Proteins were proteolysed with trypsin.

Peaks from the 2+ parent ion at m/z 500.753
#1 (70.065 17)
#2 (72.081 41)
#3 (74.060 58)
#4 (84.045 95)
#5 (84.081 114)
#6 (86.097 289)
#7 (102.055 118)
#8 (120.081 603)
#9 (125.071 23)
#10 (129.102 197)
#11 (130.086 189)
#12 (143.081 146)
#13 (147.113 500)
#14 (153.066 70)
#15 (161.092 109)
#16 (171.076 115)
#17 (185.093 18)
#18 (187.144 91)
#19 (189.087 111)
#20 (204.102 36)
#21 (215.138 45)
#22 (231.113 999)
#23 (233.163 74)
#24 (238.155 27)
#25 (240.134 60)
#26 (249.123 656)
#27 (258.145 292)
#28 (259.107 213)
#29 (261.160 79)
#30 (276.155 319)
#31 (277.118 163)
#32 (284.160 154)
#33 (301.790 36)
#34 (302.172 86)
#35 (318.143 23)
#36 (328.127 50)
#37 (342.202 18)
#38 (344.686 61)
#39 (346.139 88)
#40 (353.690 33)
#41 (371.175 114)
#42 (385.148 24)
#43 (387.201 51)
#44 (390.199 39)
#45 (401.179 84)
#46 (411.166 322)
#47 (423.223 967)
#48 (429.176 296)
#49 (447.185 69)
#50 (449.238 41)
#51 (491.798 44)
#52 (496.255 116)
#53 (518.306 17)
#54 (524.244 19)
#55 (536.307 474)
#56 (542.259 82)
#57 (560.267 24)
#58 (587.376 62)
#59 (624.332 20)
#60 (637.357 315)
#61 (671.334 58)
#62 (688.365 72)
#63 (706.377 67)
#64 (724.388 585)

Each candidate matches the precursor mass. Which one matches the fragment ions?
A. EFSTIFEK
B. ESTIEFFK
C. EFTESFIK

Best fit: A
The number of matched b and y ions is 7 for A, 2 for B and 3 for C.

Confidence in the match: secure, 99%
Peaks accounted for: 147.113 (y1) | 276.155 (y2) | 423.223 (y3) | 536.307 (y4) | 637.357 (y5) | 724.388 (y6) | 277.118 (b2) | 129.102 (y1-H2O) | 130.086 (y1-NH3) | 258.145 (y2-H2O) | 706.377 (y6-H2O) | 353.690 (y6-H2O(2+)) | 259.107 (b2-H2O) | 346.139 (b3-H2O) | 447.185 (b4-H2O) | 560.267 (b5-H2O) | 102.055 (a1) | 249.123 (a2) | 161.092 (internal ST-CO) | 171.076 (internal ST-H2O) | 187.144 (internal TI-CO) | 189.087 (internal ST) | 215.138 (internal TI) | 233.163 (internal IF-CO) | 261.160 (internal IF) | 284.160 (internal STI-H2O) | 302.172 (internal STI) | 390.199 (internal IFE) | 449.238 (internal FSTI) | 74.060 (imm. T) | 84.045 (imm. E-H2O) | 84.081 (imm. K-NH3) | 86.097 (imm. L/I) | 120.081 (imm. F)